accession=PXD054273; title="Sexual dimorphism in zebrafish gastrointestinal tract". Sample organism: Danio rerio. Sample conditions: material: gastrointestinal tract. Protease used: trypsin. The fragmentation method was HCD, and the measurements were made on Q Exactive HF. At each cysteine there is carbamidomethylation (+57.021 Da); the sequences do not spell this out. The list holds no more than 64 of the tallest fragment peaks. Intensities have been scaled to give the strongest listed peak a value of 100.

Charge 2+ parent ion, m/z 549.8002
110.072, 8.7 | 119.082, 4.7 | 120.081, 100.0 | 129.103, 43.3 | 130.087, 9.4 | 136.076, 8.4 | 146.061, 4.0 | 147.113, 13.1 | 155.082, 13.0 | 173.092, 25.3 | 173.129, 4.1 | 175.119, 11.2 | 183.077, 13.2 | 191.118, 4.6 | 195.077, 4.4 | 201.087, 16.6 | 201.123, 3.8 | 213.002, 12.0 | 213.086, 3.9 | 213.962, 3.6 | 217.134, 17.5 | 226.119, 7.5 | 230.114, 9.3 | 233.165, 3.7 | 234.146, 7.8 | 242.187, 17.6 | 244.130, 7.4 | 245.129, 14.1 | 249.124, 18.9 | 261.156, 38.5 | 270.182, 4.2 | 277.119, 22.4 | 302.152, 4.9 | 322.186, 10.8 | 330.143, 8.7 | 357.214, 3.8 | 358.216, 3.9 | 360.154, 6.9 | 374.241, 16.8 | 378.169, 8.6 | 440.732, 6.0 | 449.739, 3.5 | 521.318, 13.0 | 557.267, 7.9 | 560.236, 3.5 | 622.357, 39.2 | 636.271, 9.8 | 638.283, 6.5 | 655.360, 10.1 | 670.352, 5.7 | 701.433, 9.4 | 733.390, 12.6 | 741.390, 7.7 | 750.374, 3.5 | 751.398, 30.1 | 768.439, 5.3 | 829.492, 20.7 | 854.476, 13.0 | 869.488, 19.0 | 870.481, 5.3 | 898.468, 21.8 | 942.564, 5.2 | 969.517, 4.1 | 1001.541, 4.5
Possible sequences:
1. PFIAIHADSK (0.95)
Mods: none | Molecular formula: C51H79N13O14 | Error: -1.0 ppm | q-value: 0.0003 | Protein: Alpha-amylase (amy2a, Q6P5J0) | Location: 502-511 | Measured neutral mass: 1097.586 Da | Cleavage: one end was not made by the enzyme | Residues whose order the peaks leave open: H6-D8
Ions assigned:
110.072, 8.7 H immonium | 119.082, 4.7 ? | 120.081, 100.0 F immonium | 129.103, 43.3 y1-H2O | 130.087, 9.4 y1-NH3 | 136.076, 8.4 ? | 146.061, 4.0 ? | 147.113, 13.1 y1 | 155.082, 13.0 ? | 173.092, 25.3 ? | 173.129, 4.1 ? | 175.119, 11.2 ? | 183.077, 13.2 ? | 191.118, 4.6 ? | 195.077, 4.4 ? | 201.087, 16.6 ? | 201.123, 3.8 ? | 213.002, 12.0 ? | 213.086, 3.9 ? | 213.962, 3.6 ? | 217.134, 17.5 a2 | 226.119, 7.5 ? | 230.114, 9.3 ? | 233.165, 3.7 ? | 234.146, 7.8 y2 | 242.187, 17.6 ? | 244.130, 7.4 ? | 245.129, 14.1 b2 | 249.124, 18.9 ? | 261.156, 38.5 ? | 270.182, 4.2 ? | 277.119, 22.4 ? | 302.152, 4.9 ? | 322.186, 10.8 internal AIH | 330.143, 8.7 ? | 357.214, 3.8 ? | 358.216, 3.9 b3 | 360.154, 6.9 ? | 374.241, 16.8 ? | 378.169, 8.6 ? | 440.732, 6.0 ? | 449.739, 3.5 ? | 521.318, 13.0 ? | 557.267, 7.9 y5 | 560.236, 3.5 ? | 622.357, 39.2 ? | 636.271, 9.8 ? | 638.283, 6.5 ? | 655.360, 10.1 ? | 670.352, 5.7 y6 | 701.433, 9.4 ? | 733.390, 12.6 ? | 741.390, 7.7 y7 | 750.374, 3.5 ? | 751.398, 30.1 ? | 768.439, 5.3 ? | 829.492, 20.7 ? | 854.476, 13.0 y8 | 869.488, 19.0 ? | 870.481, 5.3 ? | 898.468, 21.8 ? | 942.564, 5.2 ? | 969.517, 4.1 ? | 1001.541, 4.5 y9